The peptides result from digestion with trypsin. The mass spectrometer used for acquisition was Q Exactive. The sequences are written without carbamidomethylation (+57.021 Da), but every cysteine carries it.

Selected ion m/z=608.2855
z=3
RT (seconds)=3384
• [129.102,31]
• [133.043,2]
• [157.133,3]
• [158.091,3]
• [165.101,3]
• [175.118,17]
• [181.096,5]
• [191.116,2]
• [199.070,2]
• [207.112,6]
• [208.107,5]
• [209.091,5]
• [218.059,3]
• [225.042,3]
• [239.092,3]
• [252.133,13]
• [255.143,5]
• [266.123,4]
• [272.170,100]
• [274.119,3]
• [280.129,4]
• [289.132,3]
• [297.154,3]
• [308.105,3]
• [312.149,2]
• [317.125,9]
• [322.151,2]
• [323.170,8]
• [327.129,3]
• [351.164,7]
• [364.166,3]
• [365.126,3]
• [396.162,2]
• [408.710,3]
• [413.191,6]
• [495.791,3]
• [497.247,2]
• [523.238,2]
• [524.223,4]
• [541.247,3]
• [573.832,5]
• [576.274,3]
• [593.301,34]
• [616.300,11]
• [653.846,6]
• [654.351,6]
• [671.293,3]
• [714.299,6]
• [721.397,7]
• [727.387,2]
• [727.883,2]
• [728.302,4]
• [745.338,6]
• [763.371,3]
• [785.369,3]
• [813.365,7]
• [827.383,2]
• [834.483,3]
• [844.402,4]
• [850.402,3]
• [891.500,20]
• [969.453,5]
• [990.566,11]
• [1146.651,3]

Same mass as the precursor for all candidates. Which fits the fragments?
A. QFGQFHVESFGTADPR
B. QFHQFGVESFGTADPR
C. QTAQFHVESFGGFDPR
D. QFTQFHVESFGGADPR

B
Ion matches (b and y): 7 for A, 9 for B, 3 for C and 2 for D.

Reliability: 99%
What each peak is: y1-NH3 at 158.091, y1 at 175.118, y2-NH3 at 255.143, y2 at 272.170, b6-H2O^2 at 364.166, b3-NH3 at 396.162, b3 at 413.191, b4-H2O at 523.238, b4-NH3 at 524.223, b4 at 541.247, y6 at 616.300, b5-NH3 at 671.293, b6 at 745.338, y7 at 763.371, b7-NH3 at 827.383, b7 at 844.402, y8 at 850.402
Likely also present: QPAAFCGVVGLKPTYGR/3 at m/z 607.65, with b3 at 297.154, y5 at 593.301, y6 at 721.397, y7 at 834.483, y8 at 891.500, y9 at 990.566, y11 at 1146.651